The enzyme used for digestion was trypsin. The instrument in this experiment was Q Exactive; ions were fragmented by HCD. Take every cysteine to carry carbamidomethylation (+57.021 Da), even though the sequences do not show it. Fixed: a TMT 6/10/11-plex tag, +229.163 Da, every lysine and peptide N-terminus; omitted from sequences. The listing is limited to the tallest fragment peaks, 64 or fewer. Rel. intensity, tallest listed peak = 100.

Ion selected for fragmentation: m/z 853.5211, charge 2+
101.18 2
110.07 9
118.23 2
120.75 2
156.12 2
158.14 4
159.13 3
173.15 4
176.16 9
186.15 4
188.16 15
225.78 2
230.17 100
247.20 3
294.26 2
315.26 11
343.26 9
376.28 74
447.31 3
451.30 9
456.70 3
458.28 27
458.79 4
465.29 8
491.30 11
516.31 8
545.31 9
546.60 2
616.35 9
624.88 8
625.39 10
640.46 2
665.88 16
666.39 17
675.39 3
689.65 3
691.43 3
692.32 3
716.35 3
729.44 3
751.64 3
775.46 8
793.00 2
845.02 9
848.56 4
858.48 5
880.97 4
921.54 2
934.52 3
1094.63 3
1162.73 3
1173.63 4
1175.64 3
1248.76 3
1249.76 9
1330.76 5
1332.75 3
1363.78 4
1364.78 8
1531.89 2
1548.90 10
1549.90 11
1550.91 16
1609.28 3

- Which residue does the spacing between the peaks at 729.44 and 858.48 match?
  Gap of 129.04 observed, consistent with residue mass 129.04 for glutamate (E).

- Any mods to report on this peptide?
  No modifications to list.

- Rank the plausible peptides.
  LDSALEKDK
Reliability: 99%
Next best: none found

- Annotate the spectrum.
  230.17 [intact tag], 315.26 [a1], 343.26 [b1], 376.28 [y1], 458.28 [b2], 491.30 [y2], 545.31 [b3], 616.35 [b4], 624.88 [y7^2+], 625.39 [y7^2+ 13C], 665.88 [b8^2+], 666.39 [b8^2+ 13C], 729.44 [b5], 848.56 [y3], 858.48 [b6], 1248.76 [y7], 1330.76 [b8], 1363.78 [y8]

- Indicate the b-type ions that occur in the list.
  b1, b2, b3, b4, b5, b6 and b8.

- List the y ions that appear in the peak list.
  y1, y2, y3, y7 and y8.